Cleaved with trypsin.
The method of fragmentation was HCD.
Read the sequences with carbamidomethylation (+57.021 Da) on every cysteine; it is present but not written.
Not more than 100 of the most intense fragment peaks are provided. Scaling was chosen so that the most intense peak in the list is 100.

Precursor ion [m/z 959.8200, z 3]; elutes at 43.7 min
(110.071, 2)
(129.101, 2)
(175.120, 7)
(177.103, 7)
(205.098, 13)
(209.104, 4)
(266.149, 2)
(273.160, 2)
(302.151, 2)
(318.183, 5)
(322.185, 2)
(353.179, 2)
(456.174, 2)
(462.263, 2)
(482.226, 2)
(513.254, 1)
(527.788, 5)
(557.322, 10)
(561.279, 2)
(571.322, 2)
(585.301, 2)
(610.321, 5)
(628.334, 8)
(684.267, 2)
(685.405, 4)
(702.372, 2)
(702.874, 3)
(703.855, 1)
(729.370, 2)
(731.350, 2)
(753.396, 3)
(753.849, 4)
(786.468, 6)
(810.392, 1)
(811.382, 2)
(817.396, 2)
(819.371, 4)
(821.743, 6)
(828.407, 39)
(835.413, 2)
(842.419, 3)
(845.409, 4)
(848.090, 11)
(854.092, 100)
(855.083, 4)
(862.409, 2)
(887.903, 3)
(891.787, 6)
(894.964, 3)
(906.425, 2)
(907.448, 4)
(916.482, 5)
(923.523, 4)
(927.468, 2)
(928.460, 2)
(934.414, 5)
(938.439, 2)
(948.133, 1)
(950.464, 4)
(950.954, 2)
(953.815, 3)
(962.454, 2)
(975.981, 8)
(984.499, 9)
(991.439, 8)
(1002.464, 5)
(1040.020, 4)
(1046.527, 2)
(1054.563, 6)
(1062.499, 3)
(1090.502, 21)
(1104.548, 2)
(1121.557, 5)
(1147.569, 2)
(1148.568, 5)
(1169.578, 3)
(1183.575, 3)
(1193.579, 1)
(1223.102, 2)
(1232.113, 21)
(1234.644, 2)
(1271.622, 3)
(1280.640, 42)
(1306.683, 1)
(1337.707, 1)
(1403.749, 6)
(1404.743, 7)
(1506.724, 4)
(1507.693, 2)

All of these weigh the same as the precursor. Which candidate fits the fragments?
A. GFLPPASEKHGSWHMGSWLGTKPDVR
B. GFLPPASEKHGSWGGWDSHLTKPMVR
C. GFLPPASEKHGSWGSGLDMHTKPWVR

Which one? C, GFLPPASEKHGSWGSGLDMHTKPWVR.

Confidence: very strong, 99%
Assigned peaks:
175.12,y1 +R
557.32,y4 +PWV
685.41,y5 +K
786.47,y6 +T
923.52,y7 +H
462.26,y7++
1054.56,y8 +M
527.79,y8++
1169.58,y9 +D
585.30,y9++
835.41,y14++
907.45,y16++ +GS
975.98,y17++ +H
1040.02,y18++ +K
1104.55,y19++ +E
1183.58,y21++ +AS
1232.11,y22++ +P
1280.64,y23++ +P
854.09,y23+++
891.79,y24+++ +L
205.10,b2 +GF
318.18,b3 +L
1121.56,b11
1223.10,y22-H2O++
1271.62,y23-H2O++
1046.53,b10-H2O
177.10,a2
953.82,parent-H2O+++
266.15,int PPA
482.23,int PPASE
610.32,int PPASEK
110.07,imm. H